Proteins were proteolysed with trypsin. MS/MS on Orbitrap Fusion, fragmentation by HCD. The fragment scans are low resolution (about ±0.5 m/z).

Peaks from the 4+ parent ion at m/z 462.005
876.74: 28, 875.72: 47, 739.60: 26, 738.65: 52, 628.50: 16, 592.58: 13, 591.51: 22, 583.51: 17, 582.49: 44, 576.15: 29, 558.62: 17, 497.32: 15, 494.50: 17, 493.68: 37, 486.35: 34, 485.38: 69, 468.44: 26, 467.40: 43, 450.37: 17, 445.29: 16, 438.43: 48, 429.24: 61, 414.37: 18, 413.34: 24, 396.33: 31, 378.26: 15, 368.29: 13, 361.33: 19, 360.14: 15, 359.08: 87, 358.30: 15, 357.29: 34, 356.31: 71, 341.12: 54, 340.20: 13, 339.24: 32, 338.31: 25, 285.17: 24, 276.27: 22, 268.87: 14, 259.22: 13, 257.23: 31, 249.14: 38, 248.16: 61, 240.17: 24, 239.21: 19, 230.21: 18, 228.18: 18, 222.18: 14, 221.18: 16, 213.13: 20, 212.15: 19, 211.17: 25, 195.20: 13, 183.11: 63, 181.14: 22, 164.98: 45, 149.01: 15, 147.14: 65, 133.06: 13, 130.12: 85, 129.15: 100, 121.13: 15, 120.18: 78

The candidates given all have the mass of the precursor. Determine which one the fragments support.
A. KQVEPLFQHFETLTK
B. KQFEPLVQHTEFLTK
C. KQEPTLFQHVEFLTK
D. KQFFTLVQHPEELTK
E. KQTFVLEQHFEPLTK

KQVEPLFQHFETLTK (A).

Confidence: firm
Peak labels: y1 (147.14), y2 (248.16), y3 (361.33), y5 (591.51), y6 (738.65), y7 (875.72), y7(2+) (438.43), y9(2+) (576.15), b2 (257.23), b3 (356.31), b4 (485.38), b5 (582.49), y2-H2O (230.21), y4-NH3 (445.29), b2-H2O (239.21), b2-NH3 (240.17), b3-H2O (338.31), y1-H2O or b2(2+) (129.15), immonium F (120.18), b5+i (583.51), y6+i (739.60), y7+i (876.74)